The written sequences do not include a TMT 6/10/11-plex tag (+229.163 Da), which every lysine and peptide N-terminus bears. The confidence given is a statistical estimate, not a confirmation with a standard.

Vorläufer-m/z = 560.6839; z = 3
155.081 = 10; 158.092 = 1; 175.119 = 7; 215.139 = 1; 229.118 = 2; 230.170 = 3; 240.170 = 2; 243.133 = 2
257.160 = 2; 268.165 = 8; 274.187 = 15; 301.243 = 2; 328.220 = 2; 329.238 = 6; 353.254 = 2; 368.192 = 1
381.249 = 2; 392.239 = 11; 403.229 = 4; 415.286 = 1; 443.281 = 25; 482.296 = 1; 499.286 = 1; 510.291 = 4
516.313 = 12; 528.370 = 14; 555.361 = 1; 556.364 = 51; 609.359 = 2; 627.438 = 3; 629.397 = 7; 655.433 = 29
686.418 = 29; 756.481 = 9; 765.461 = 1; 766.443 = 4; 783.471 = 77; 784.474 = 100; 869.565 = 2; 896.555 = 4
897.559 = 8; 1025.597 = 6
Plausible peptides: {"VNIVEIPGILEVR": 0.90}
PTMs: only the fixed ones
Monoisotopic mass: 1679.0184 Da
Error: +6.8 ppm
Intensity explained: 98%
Backbone bonds with an ion: 12 of 12
Precursor neutral mass: 1679.030 Da
Residues the ladder does not order: none
Assigned peaks:
b5 784.47
y7 783.47
b3 556.36
b4 655.43
y6 686.42
b2 443.28
y2 274.19
a3 528.37
y4 516.31
y7^2 392.24
internal PG 155.08
a5 756.48
internal IPG 268.17
b6 897.56
y1 175.12
y5 629.40
y9 1025.60
b1 329.24
internal PGILE 510.29
y3 403.23
y7-NH3 766.44
y8 896.56
cleaved tag 230.17
a4 627.44
internal IPGI 381.25
y2-NH3 257.16
a1 301.24
internal EI 243.13
a6 869.57
internal VE 229.12
internal PGILEV 609.36
internal EI-CO 215.14
y1-NH3 158.09
y4-NH3 499.29
a2 415.29
y7-H2O 765.46

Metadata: Organism of origin: Drosophila melanogaster. The sample: run type: fraction series; strain: w1118; material: thorax (skeletal muscle), male; mixed conditions: age 1 week and 8 weeks; fraction: 3. Protease for the digest: trypsin. Tandem mass spectra were obtained on Orbitrap Fusion by means of HCD fragmentation.